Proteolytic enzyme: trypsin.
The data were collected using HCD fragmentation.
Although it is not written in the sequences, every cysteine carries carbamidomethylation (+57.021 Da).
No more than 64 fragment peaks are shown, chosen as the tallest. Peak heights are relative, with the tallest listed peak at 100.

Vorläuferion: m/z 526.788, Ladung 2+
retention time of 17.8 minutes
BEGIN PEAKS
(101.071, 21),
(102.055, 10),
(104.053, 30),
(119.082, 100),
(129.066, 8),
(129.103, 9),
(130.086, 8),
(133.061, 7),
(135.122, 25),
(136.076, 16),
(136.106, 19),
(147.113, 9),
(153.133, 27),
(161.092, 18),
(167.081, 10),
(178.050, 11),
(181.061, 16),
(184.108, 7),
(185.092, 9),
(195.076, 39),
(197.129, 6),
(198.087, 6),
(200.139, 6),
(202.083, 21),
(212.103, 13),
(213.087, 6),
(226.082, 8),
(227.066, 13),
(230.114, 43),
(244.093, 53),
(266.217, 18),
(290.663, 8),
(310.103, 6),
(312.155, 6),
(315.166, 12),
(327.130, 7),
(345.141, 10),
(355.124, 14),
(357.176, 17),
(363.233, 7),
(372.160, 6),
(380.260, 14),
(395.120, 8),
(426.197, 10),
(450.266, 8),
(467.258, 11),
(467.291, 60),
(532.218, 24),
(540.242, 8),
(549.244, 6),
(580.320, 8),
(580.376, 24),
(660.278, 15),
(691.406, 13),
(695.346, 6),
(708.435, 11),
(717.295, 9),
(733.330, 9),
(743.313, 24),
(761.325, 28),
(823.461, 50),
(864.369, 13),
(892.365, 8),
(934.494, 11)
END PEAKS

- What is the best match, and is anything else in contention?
  TQDQISNIK(+6.02)
Posterior probability: 99%
Not ruled out: none in contention

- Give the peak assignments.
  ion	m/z
y4	467.291
y7	823.461
b2	230.114
y1	153.133
y1-H2O	135.122
y5	580.376
immonium Q	101.071
y1-NH3	136.106
y2	266.217
int(DQI)	357.176
y3	380.260
y6-NH3	691.406
b2-H2O	212.103
int(ISN)	315.166
y8-NH3	934.494
y6	708.435
y8-H2O++	467.258
b3	345.141
y4-NH3	450.266
b3-H2O	327.130
y3-NH3	363.233
b2-NH3	213.087